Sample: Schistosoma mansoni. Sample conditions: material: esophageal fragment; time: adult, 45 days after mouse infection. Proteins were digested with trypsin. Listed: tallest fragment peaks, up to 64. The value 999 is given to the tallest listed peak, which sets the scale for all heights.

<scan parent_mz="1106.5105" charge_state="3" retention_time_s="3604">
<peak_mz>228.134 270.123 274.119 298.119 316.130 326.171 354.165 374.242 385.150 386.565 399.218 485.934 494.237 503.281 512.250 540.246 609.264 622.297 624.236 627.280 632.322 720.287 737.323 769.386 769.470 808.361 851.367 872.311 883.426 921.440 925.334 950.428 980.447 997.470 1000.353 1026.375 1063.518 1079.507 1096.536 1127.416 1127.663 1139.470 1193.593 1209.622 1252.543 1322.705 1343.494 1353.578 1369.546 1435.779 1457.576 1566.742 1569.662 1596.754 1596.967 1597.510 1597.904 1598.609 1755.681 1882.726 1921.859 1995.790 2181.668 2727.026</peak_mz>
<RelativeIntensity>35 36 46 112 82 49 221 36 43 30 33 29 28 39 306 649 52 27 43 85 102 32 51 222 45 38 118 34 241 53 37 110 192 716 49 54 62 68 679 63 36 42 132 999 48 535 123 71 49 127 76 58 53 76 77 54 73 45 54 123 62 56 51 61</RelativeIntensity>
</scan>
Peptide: [Gln->pyro-Glu]-QLEWSETTDDADHDQQLILVNNHEENIK
Reliability: probable, 90%
Modifications: cyclisation to pyroglutamate on the N-terminus
Calculated mass: 3316.5120 Da
Mass error: -0.7 ppm
Intensity explained: 72%
Backbone bonds with an ion: 13 of 27
Protein: Eukaryotic translation initiation factor 3 subunit K (G4LUZ0)
Ion assignments:
228.134	internal NI
274.119	internal WS
298.119	internal EW-H2O
316.130	internal EW
326.171	a3
354.165	b3
374.242	y3
503.281	y4
512.250	a4
540.246	b4
609.264	b5-H2O
627.280	b5
632.322	y5
769.386	y6
883.426	y7
980.447	y8-NH3
997.470	y8
1079.507	y9-NH3
1096.536	y9
1209.622	y10
1322.705	y11
1435.779	y12
1882.726	b16
1995.790	b17